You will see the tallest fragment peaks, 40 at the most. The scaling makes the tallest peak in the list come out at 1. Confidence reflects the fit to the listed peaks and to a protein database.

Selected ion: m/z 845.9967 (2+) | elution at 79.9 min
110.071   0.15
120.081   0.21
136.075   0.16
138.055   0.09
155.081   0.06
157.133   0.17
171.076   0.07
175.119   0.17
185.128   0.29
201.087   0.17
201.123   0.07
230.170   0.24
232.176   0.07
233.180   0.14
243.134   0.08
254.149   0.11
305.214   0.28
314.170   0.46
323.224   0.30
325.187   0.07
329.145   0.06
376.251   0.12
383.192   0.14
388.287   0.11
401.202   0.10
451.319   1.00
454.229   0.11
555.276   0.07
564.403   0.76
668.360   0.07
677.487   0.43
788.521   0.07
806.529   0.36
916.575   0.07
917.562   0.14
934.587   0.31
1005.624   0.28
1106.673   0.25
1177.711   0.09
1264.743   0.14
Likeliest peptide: IAELSATAQEIIK[TMTpro] (confident)
Elemental formula: C69[13C]7H132N16[15N]2O24 | Monoisotopic mass: 1689.9837 Da | Explained intensity: 70% | Cleavages seen: 11 of 12 | Protein: Apolipoprotein B-100 (APOB, P04114) | Location: 4466-4478 | Precursor neutral mass: 1689.979 Da
Labelled peaks:
mz,ion
451.319,y1
564.403,y2
314.170,b3
677.487,y3
806.529,y4
934.587,y5
185.128,b2
305.214,intact tag
1005.624,y6
1106.673,y7
201.087,int AE
157.133,a2
1264.743,y9
917.562,y5-NH3
401.202,int AELS
1177.711,y8
243.134,int EL
668.360,b7-H2O
201.123,int LS
788.521,y4-H2O
916.575,y5-H2O
329.145,int AQE

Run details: Biological source: Homo sapiens. The digest was prepared with trypsin. Measured on Orbitrap Exploris 480 (HCD).